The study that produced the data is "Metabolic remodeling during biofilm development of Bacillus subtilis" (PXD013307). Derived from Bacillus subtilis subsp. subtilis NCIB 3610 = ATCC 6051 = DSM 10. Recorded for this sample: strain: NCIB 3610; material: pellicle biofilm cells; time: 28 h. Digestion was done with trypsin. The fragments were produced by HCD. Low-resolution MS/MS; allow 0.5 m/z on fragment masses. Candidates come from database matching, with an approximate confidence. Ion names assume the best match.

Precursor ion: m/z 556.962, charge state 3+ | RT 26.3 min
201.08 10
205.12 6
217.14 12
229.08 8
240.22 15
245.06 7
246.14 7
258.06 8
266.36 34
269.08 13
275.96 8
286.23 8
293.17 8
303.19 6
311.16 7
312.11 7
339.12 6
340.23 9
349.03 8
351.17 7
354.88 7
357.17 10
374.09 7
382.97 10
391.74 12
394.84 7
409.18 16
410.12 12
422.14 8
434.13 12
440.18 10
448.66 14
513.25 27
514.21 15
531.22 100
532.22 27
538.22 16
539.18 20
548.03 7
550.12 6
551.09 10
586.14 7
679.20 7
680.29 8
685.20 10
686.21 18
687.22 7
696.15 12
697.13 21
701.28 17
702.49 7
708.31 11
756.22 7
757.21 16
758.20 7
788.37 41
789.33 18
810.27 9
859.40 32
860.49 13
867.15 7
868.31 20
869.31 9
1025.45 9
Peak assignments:
b2: 240.22
y4^2+: 266.36
b3-H2O: 293.17
y2: 303.19
b3: 311.16
y6^2+: 351.17
y7^2+: 394.84
b4-H2O: 422.14
y3: 434.13
b4: 440.18
b10^2+ or y4-H2O: 513.25
y4: 531.22
y4 isotope: 532.22
b6-H2O: 679.20
b6: 697.13
y6: 701.28
y7: 788.37
y7 isotope: 789.33
b7: 810.27
y8: 859.40
y8 isotope: 860.49
b10: 1025.45
First choice: (-17.03)-QKAEEQIASGIPMKR, near certain, 99%
Modified residues: cyclisation to pyroglutamate on the N-terminus
Theoretical neutral mass: 1667.8665 Da
Cleavages seen: 11 of 14
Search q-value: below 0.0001
Source protein: NADPH-dependent reductase BacG (bacG, P39644)
Protein positions: 208-222
Protein's organism: Bacillus subtilis
Measured neutral mass: 1667.864 Da